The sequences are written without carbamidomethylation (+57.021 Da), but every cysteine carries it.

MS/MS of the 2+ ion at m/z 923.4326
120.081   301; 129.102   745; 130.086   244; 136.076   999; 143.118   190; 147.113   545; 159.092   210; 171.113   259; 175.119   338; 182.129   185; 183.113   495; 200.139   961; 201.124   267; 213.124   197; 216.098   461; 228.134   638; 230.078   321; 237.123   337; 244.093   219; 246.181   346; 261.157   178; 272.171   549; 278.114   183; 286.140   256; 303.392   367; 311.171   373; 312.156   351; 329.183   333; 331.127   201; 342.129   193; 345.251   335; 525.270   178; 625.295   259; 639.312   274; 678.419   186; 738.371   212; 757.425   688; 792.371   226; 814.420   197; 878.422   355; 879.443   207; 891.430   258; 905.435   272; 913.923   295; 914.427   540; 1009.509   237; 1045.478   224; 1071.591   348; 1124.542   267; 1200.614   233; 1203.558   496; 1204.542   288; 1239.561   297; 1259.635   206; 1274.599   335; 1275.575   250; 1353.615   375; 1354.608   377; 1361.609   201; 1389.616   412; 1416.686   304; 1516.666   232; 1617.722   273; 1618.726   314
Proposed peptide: QVTYNDDTDDFSVVVK at M+1, probability 90%
Formula: C80H121N19O31 | Share of listed intensity explained: 46% | Measured neutral mass: 1844.851 Da (M+1 peak) | Order taken from the database: Q1-V2, T8-D10, F11-V13
Marked peaks: y1 = 147.113 | y2 = 246.181 | y3 = 345.251 | y6 = 678.419 | y9 = 1009.509 | y10 = 1124.542 | y11 = 1239.561 | y12 = 1353.615 | y13 = 1516.666 | y14 = 1617.722 | b2 = 228.134 | b3 = 329.183 | y1-H2O = 129.102 | y1-NH3 = 130.086 | y8-NH3 = 891.430 | b3-H2O = 311.171 | b3-NH3 = 312.156 | a2 = 200.139 | p-H2O 2+ = 913.923 | p-NH3 2+ = 914.427 | imm(F) = 120.081 | imm(Y) = 136.076 | y12 13C = 1354.608 | y14 13C = 1618.726

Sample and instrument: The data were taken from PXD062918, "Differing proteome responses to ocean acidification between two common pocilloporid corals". Sample origin: Stylophora pistillata. Sample details: material: whole body tissue; treatment: seawater pCO2 ~480 ppm (control); time: 62 days; medium: seawater at 28 C; method: Q Exactive HF, label-free. Digested with trypsin. The method of fragmentation was HCD.